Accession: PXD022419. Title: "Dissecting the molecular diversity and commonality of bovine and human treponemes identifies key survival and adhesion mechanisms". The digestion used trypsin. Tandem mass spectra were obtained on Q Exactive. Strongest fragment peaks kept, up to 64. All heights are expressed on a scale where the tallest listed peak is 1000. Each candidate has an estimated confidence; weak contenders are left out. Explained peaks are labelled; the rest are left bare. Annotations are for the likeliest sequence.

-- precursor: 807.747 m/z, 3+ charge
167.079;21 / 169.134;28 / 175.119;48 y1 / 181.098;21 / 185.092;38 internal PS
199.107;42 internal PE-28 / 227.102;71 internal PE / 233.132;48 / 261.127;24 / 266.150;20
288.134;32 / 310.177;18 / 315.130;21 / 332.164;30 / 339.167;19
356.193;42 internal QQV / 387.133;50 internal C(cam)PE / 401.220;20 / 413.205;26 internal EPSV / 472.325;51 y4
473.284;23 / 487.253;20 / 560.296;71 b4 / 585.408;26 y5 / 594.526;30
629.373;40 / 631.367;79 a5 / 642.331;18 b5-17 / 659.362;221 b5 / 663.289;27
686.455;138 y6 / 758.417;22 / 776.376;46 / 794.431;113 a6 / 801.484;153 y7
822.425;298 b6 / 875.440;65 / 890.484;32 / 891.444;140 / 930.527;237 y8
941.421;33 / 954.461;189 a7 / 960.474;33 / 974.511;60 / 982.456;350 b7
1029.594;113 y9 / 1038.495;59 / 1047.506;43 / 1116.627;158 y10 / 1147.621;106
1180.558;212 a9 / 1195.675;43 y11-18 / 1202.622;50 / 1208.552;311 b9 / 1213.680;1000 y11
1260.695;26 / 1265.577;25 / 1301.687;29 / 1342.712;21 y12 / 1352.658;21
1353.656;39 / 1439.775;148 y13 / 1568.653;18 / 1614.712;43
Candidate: RFQQVYC(cam)PEPSVEDTIAILR, 99%
Modifications: carbamidomethylation on C7 | Monoisotopic mass: 2420.2158 Da | Explained intensity: 76% | Bond coverage: 14 of 19 | Protein: Chaperone protein ClpB (clpB, A0AAE6ITN5) | Position in protein: 332-351 | Precursor neutral mass: 2420.219 Da | Order not shown by the fragments: R1-Q4, A17-L19
Probably co-isolated: NAEVDIVVIAAC(cam)GER, 2+, precursor 808.41. Ions: 315.13 = b3, 663.29 = y6, 776.38 = y7, 875.44 = y8, 974.51 = y9, 1202.62 = y11, 1301.69 = y12